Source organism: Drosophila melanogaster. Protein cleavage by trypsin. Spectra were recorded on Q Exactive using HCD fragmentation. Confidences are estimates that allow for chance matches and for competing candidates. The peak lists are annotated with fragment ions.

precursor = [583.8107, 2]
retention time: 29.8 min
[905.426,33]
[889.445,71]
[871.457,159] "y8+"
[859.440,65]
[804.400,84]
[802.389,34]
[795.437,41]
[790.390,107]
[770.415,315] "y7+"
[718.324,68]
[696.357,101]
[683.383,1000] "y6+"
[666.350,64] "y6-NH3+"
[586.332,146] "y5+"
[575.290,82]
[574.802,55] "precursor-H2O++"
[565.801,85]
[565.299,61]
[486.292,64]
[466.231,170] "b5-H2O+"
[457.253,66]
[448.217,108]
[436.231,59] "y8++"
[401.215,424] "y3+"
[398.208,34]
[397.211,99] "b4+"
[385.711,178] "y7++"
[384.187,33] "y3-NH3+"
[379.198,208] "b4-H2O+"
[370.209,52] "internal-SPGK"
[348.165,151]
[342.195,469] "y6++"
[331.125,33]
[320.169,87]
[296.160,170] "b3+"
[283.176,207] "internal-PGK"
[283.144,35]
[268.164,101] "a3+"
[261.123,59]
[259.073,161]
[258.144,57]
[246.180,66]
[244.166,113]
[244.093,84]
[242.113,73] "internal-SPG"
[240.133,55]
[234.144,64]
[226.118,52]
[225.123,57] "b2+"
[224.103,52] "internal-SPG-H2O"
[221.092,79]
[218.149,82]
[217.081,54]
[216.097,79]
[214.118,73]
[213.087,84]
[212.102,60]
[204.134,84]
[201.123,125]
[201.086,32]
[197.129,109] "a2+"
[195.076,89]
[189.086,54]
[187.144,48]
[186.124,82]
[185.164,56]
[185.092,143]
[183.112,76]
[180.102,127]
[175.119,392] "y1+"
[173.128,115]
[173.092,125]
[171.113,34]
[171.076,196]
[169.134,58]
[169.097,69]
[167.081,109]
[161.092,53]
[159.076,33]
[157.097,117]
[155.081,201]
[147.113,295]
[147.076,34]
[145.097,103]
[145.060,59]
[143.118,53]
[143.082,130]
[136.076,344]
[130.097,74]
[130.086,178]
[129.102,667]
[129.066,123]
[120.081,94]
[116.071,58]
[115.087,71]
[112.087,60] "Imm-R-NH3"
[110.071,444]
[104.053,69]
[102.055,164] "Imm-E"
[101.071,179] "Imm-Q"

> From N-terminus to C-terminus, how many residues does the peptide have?
11 residues long.

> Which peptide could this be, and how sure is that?
(pyro)-QLATSPGKPER
Confidence: 99%

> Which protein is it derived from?
Echinus splice form 3 (ec, Q1W9P9), residues 878 to 888.